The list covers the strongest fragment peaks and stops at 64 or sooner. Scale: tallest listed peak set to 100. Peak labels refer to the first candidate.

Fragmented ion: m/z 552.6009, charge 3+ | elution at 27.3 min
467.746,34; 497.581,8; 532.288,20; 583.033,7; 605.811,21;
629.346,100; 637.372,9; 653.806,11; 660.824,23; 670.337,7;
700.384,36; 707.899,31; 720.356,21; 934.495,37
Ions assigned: 532.288 = y4 | 629.346 = y5 | 700.384 = y6 | 934.495 = y8 | 467.746 = y8++ | 605.811 = y10++ | 720.356 = y12++ | 660.824 = y11-H2O++
Peptide matches:
* SETQFEPHAPPPYR [very likely]
Mods: none | Formula: C75H106N20O23 | Calculated monoisotopic mass: 1654.7740 Da | Mass error: +4.2 ppm | Matched intensity: 80% | Bonds covered: 6 of 13 | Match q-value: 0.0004 | Neutral mass: 1654.781 Da

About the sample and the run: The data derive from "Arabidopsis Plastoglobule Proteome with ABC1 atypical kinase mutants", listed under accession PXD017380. Derived from Arabidopsis thaliana. Recorded for this sample: strain: Col-0; time: 2.5 weeks growth; medium: soil, 16 hour photoperiod. Proteolysis: trypsin. The mass spectrometer used for acquisition was Q Exactive.